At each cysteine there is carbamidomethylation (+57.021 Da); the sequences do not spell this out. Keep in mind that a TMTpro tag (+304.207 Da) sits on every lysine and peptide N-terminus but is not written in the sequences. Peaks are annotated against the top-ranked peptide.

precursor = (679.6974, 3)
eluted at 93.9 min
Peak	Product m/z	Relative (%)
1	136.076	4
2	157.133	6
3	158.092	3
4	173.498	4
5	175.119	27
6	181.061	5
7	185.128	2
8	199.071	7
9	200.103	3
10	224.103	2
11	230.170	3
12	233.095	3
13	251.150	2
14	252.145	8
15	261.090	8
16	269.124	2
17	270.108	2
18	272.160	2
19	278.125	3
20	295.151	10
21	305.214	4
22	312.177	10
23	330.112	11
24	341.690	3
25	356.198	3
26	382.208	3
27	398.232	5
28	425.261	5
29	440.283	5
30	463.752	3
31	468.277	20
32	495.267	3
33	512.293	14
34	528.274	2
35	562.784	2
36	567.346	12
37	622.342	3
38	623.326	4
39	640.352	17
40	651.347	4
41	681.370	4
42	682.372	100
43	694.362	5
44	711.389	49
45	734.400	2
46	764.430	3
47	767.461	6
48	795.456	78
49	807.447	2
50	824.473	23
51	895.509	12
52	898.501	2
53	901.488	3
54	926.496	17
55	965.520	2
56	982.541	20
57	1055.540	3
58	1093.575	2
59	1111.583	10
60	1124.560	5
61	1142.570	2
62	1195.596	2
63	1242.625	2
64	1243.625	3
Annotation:
m/z 175.119: y1
m/z 312.177: y2
m/z 425.261: y3
m/z 512.293: y4
m/z 640.352: y5
m/z 711.389: y6
m/z 356.198: y6^2
m/z 824.473: y7
m/z 895.509: y8
m/z 982.541: y9
m/z 1111.583: y10
m/z 1242.625: y11
m/z 468.277: b1
m/z 567.346: b2
m/z 682.372: b3
m/z 795.456: b4
m/z 926.496: b5
m/z 1055.540: b6
m/z 1142.570: b7
m/z 158.092: y1-NH3
m/z 295.151: y2-NH3
m/z 495.267: y4-NH3
m/z 622.342: y5-H2O
m/z 623.326: y5-NH3
m/z 694.362: y6-NH3
m/z 807.447: y7-NH3
m/z 965.520: y9-NH3
m/z 1093.575: y10-H2O
m/z 1124.560: b7-H2O
m/z 1195.596: b8-H2O
m/z 440.283: a1
m/z 767.461: a4
m/z 898.501: a5
m/z 157.133: int AI-CO
m/z 185.128: int AI
m/z 200.103: int AQ
m/z 233.095: int ME-CO
m/z 251.150: int IH
m/z 261.090: int ME
m/z 272.160: int SAI
m/z 136.076: Imm-Y
m/z 305.214: whole tag
m/z 1243.625: y11 M+1
Top hit: YVDLMESAIAQSIHR
Match probability: 99%
Also possible: nothing close
Monoisotopic mass: 2036.0686 Da; Intensity explained: 86%; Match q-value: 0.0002; Measured neutral mass: 2036.070 Da; Residues the ladder does not order: none
Probably mixed in: DNLSYIEHIFEISR, 3+, precursor 680.70. Ions: y5 651.347, b4 734.400, y6 764.430, y7 901.488

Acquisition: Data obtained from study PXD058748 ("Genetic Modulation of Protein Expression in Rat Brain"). The sample was sourced from Rattus norvegicus. Digestion enzyme: trypsin. Run on Orbitrap Fusion, fragmented with HCD.